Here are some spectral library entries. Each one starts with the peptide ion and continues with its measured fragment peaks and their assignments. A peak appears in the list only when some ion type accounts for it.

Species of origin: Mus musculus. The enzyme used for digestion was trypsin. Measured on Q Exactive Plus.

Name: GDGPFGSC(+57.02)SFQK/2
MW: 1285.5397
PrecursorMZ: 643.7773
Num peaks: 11
101.071 92 Q immonium
120.081 100 F immonium
129.102 35 y1-18
130.086 15 y1-17
147.112 36 y1
258.145 20 y2-17
529.240 19 y9^2
669.304 19 y5
756.331 26 y6
813.354 79 y7
960.419 34 y8
How sure: 0.99

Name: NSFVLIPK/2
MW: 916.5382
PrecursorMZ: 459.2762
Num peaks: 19
70.066 24 P immonium
72.081 19 V immonium
84.081 19 K-17 immonium
86.097 87 L/I immonium
87.056 27 a1
120.081 31 F immonium
129.102 22 y1-18
130.086 8 y1-17
147.112 19 y1
174.087 23 a2
202.081 11 b2
226.155 14 y2-18
244.165 100 y2
247.144 13 internal-FV
349.149 9 b3
357.247 10 y3
360.227 14 internal-FVL
470.332 10 y4
569.404 13 y5
How sure: 0.99

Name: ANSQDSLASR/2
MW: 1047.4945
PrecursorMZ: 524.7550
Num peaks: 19
84.045 42 Q-17 immonium
86.097 61 L/I immonium
87.056 23 N immonium
101.071 31 Q immonium
158.092 26 a2
169.060 33 b2-17
175.119 70 y1
186.087 50 b2
216.097 24 internal-SQ
262.150 30 y2
273.118 28 b3
333.189 36 y3
446.270 23 y4
516.246 26 parent-17^2
533.303 85 y5
648.330 100 y6
759.358 11 y7-17
776.387 33 y7
863.421 64 y8
How sure: 0.99